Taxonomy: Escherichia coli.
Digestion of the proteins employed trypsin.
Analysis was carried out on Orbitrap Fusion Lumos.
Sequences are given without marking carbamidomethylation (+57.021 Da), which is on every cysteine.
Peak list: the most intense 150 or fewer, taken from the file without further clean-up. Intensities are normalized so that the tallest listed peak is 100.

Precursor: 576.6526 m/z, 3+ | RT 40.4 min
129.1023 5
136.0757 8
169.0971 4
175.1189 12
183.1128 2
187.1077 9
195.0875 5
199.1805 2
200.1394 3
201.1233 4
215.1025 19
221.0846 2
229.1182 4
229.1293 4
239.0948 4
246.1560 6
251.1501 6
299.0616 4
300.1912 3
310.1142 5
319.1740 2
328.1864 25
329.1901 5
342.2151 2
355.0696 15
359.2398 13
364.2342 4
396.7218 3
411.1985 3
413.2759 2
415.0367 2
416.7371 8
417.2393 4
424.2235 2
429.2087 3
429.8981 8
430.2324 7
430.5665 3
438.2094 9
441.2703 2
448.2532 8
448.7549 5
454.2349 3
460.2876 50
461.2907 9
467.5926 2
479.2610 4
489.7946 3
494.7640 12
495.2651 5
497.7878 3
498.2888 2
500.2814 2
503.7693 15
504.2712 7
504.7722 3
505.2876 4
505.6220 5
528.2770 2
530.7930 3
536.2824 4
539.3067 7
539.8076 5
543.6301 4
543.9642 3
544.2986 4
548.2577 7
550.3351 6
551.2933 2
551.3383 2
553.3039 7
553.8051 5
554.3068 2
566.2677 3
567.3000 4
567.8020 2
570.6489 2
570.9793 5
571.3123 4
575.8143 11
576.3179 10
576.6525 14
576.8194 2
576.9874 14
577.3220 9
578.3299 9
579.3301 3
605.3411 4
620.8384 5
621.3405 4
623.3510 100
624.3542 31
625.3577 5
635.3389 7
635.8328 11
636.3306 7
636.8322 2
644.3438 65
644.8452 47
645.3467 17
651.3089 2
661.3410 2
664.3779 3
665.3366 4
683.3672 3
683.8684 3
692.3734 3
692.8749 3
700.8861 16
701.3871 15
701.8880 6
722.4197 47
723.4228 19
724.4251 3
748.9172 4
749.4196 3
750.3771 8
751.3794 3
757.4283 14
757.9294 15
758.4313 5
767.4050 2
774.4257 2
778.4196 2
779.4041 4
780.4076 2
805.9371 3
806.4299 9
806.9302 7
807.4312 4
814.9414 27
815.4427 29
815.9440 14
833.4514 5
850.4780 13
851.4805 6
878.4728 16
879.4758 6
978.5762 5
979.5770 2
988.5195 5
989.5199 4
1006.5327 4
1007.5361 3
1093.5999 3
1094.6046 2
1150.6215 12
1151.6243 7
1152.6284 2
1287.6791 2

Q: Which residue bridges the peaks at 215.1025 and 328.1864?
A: The gap comes to 113.0839. The residue that fits is leucine or isoleucine (L/I), residue mass 113.0841.

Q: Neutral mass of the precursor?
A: A neutral mass of 1726.936 Da follows from (m/z − 1.00728) × 3.

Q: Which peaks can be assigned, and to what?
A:
- 175.1189: y1
- 246.1560: y2
- 359.2398: y3
- 460.2876: y4
- 623.3510: y5
- 722.4197: y6
- 850.4780: y7
- 978.5762: y8
- 489.7946: y8++
- 1093.5999: y9
- 1150.6215: y10
- 1287.6791: y11
- 644.3438: y11++
- 700.8861: y12++
- 467.5926: y12+++
- 757.4283: y13++
- 505.2876: y13+++
- 814.9414: y14++
- 543.6301: y14+++
- 215.1025: b2
- 328.1864: b3
- 441.2703: b4
- 578.3299: b5
- 750.3771: b7
- 878.4728: b8
- 1006.5327: b9
- 503.7693: b9++
- 553.3039: b10++
- 229.1293: y2-NH3
- 342.2151: y3-NH3
- 605.3411: y5-H2O
- 833.4514: y7-NH3
- 416.7371: y7-H2O++
- 567.3000: y10-NH3++
- 635.8328: y11-NH3++
- 692.3734: y12-NH3++
- 748.9172: y13-NH3++
- 805.9371: y14-H2O++
- 806.4299: y14-NH3++
- 988.5195: b9-H2O
- 494.7640: b9-H2O++
- 544.2986: b10-H2O++
- 187.1077: a2
- 300.1912: a3
- 413.2759: a4
- 550.3351: a5
- 570.6489: p-H2O+++
- 570.9793: p-NH3+++
- 576.6525: p+++
- 195.0875: int. HG
- 201.1233: int. DL-CO
- 229.1182: int. DL
- 251.1501: int. LH
- 310.1142: int. HGD
- 364.2342: int. LLH
- 429.2087: int. GDKQ
- 438.2094: int. HGDK
- 479.2610: int. DLLH
- 136.0757: Y immonium
- 329.1901: b3 13C
- 417.2393: y7-H2O++ 13C
- 461.2907: y4 13C
- 495.2651: b9-H2O++ 13C
- 504.2712: b9++ 13C
- 504.7722: b9++ 13C2
- 505.6220: y13+++ 13C
- 543.9642: y14+++ 13C
- 551.3383: a5 13C
- 553.8051: b10++ 13C
- 554.3068: b10++ 13C2
- 567.8020: y10-NH3++ 13C
- 571.3123: p-NH3+++ 13C
- 576.9874: p+++ 13C
- 577.3220: p+++ 13C2
- 579.3301: b5 13C
- 624.3542: y5 13C
- 625.3577: y5 13C2
- 636.3306: y11-NH3++ 13C
- 636.8322: y11-NH3++ 13C2
- 644.8452: y11++ 13C
- 645.3467: y11++ 13C2
- 692.8749: y12-NH3++ 13C
- 701.3871: y12++ 13C
- 701.8880: y12++ 13C2
- 723.4228: y6 13C
- 724.4251: y6 13C2
- 749.4196: y13-NH3++ 13C
- 751.3794: b7 13C
- 757.9294: y13++ 13C
- 758.4313: y13++ 13C2
- 806.9302: y14-NH3++ 13C
- 807.4312: y14-NH3++ 13C2
- 815.4427: y14++ 13C
- 815.9440: y14++ 13C2
- 851.4805: y7 13C
- 879.4758: b8 13C
- 979.5770: y8 13C
- 989.5199: b9-H2O 13C
- 1007.5361: b9 13C
- 1094.6046: y9 13C
- 1151.6243: y10 13C
- 1152.6284: y10 13C2

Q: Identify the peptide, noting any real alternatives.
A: VDLLHGDKQVYTLAR
Confidence: 99%